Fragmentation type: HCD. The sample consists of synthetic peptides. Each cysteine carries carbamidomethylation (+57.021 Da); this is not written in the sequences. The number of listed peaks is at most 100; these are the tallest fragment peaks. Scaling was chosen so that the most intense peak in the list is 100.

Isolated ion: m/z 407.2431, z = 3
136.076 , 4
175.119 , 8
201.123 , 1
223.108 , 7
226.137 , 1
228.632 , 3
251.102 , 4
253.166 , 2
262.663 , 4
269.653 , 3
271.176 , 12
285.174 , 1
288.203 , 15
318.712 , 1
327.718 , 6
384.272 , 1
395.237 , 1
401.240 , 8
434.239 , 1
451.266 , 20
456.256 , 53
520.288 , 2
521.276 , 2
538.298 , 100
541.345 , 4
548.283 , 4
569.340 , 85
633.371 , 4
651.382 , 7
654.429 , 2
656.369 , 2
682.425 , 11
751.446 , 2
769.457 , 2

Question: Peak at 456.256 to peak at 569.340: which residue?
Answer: A residue mass of 113.084, that of leucine or isoleucine (L/I), matches the observed gap of 113.084.

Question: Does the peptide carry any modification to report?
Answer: No, nothing to report.

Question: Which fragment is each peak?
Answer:
m/z 175.12: y1 +R
m/z 288.20: y2 +L
m/z 451.27: y3 +Y
m/z 226.14: y3++
m/z 538.30: y4 +S
m/z 269.65: y4++
m/z 651.38: y5 +L
m/z 456.26: b4
m/z 228.63: b4++
m/z 569.34: b5 +L
m/z 285.17: b5++
m/z 682.43: b6 +L
m/z 769.46: b7 +S
m/z 271.18: y2-NH3
m/z 434.24: y3-NH3
m/z 520.29: y4-H2O
m/z 521.28: y4-NH3
m/z 633.37: y5-H2O
m/z 253.17: b2-NH3
m/z 751.45: b7-H2O
m/z 541.35: a5
m/z 654.43: a6
m/z 401.24: precursor-H2O+++
m/z 201.12: internal LS
m/z 223.11: internal SY-CO
m/z 251.10: internal SY
m/z 136.08: imm. Y

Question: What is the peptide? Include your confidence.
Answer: LRADLLSYLR - firm, 99%

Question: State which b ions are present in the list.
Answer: b4, b5, b6 and b7.

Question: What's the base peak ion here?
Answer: At m/z 538.298: y4, corresponding to the last 4 residues (SYLR), charge 1+.

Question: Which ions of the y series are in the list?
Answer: y1, y2, y3, y4 and y5.